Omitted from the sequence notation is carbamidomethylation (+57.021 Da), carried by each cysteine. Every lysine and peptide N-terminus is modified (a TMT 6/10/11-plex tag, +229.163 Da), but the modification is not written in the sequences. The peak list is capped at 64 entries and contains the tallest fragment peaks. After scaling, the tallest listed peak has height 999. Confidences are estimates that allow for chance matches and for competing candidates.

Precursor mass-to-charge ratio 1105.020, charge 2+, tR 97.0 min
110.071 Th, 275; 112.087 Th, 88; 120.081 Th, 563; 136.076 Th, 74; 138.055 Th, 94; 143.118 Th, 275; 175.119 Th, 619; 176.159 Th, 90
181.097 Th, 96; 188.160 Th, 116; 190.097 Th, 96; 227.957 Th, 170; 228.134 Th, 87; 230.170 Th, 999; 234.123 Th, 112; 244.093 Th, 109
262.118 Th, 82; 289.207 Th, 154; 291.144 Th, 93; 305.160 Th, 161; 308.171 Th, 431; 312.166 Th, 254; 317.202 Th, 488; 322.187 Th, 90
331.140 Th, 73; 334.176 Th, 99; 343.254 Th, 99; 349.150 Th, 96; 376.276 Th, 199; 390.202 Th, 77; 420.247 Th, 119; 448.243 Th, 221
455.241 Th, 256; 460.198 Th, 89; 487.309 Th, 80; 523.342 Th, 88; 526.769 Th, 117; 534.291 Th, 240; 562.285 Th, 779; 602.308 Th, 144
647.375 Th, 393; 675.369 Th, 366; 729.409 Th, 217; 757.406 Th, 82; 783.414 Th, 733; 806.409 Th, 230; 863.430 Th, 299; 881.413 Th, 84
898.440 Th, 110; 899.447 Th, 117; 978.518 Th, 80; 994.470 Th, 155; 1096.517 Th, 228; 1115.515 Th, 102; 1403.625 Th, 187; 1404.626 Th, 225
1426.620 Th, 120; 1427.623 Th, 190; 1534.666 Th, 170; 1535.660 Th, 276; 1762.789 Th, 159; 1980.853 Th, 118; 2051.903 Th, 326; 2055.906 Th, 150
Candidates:
#1 SMNIMGMTSEDFNSIFR, 99%
Modifications: only the fixed ones; Theoretical neutral mass: 2208.0216 Da; Matched intensity: 63%; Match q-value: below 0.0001; Order not fixed by the main ion series: T8-E10, F12-I15
Annotation:
mz,ion
230.170,intact tag
562.285,b3
783.414,y6
175.119,y1
120.081,Imm-F
317.202,b1
647.375,a4
675.369,b4
863.430,b6
1535.660,y13 M+1
534.291,a3
806.409,b5
1404.626,y12 M+1
448.243,b2
1427.623,b11 M+1
1403.625,y12
1534.666,y13
305.160,y2-NH3
994.470,b7
289.207,a1
1426.620,b11
420.247,a2
899.447,y7 M+1
234.123,internal FN-CO
898.440,y7
349.150,internal FNS
322.187,y2
112.087,Imm-R-NH3
228.134,internal NI
262.118,internal FN
331.140,internal FNS-H2O

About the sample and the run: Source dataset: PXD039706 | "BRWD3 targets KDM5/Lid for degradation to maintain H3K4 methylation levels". Derived from Drosophila melanogaster. Sample conditions: material: embryos; time: 18-24 h after egg laying; extract: anti-HA immunoprecipitation; mixed conditions: BRWD3-HA IP and Oregon-R control IP, 3 replicates each. Digestion: trypsin. Which instrument and fragmentation? Orbitrap Fusion and HCD.